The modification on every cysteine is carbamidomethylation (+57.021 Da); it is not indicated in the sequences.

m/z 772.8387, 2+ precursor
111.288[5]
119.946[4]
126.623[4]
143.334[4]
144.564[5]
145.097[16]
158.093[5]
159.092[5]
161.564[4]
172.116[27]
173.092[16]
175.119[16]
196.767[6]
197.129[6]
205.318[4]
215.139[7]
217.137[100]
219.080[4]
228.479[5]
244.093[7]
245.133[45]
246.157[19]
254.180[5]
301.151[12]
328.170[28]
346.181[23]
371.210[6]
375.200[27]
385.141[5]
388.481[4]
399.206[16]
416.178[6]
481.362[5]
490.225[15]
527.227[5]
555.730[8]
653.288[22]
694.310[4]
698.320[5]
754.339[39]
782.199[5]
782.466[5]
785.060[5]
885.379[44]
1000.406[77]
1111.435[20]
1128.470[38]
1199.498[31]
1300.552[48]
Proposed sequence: MLTAQDMTYDEAR - 0.99
Elemental formula: C63H101N17O24S2
Monoisotopic mass: 1543.6647 Da
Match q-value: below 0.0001
Neutral mass: 1543.663 Da
Stretches of unproven order: M1-L2
Peak labels: 145.097 internal TA-CO; 158.093 y1-NH3; 173.092 internal TA; 175.119 y1; 197.129 internal LT-H2O; 215.139 internal LT; 217.137 a2; 244.093 internal QD; 245.133 b2; 246.157 y2; 301.151 internal TAQ; 328.170 b3-H2O; 346.181 b3; 375.200 y3; 399.206 b4-H2O; 416.178 internal TAQD; 490.225 y4; 555.730 y9-H2O²⁺; 653.288 y5; 698.320 y12-H2O²⁺; 754.339 y6; 885.379 y7; 1000.406 y8; 1111.435 y9-NH3; 1128.470 y9; 1199.498 y10; 1300.552 y11

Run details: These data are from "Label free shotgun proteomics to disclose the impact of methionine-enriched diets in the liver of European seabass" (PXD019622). Organism of origin: Dicentrarchus labrax. Sample details: material: liver; time: 85 days of feeding. The digest was prepared with trypsin. Analysis was carried out on Q Exactive.